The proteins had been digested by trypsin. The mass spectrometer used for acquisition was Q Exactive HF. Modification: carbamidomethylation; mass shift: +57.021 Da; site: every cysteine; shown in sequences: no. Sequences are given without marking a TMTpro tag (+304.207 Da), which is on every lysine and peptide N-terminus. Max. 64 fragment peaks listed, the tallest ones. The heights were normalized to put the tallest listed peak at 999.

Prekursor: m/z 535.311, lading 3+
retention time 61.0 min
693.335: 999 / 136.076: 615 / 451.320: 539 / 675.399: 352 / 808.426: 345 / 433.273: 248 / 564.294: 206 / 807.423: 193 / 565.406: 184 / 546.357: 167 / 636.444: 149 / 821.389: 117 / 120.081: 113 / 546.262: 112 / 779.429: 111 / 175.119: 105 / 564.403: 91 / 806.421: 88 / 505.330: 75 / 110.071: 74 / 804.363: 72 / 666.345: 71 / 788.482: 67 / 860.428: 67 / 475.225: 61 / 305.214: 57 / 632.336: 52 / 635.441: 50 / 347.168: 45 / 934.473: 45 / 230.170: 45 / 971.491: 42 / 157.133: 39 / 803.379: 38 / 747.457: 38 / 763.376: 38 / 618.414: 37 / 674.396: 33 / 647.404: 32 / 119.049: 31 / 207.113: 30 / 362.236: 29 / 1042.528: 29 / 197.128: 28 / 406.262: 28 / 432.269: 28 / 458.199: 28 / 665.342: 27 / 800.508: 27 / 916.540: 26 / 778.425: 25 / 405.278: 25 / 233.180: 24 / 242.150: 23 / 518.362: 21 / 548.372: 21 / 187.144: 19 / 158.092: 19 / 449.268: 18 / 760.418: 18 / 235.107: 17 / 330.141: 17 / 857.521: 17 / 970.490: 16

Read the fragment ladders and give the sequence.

With m/z 535.311 and charge 3+, the precursor has a neutral mass of 1602.911 Da.

y ladder, read from the C-terminal end, beginning with water plus a proton (19.018):
y1 451.320: +432.302 = K(+304.21)
y2 564.403: +113.083 = L/I
y3 635.441: +71.038 = A
Last y ion to MH+: 968.48 = residues left unassigned

The b-ion series, read from the N-terminus, with a start of 1.007 (one proton):
b1 362.236: +361.229 = G with the terminal +304.21
b2 449.268: +87.032 = S
b3 564.294: +115.026 = D
b4 693.335: +129.041 = E
b5 806.421: +113.086 = L/I

Joining the ladders at b 806.421 and y 635.441: 163.06 = Y

Peptide match GSDELYAIK; calc. mass 1602.911 Da. The mass differences alone cannot distinguish L from I.

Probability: 0.99
Fragment assignments: {"b4+": 693.335, "immonium Y": 136.076, "y1+": 451.320, "b3+": 564.294, "y2+": 564.403, "b5+": 806.421, "tag ion": 305.214, "y3+": 635.441, "y3-NH3+": 618.414, "int YA-CO": 207.113, "b1+": 362.236, "a4+": 665.342, "a5+": 778.425, "b2+": 449.268, "int YA": 235.107}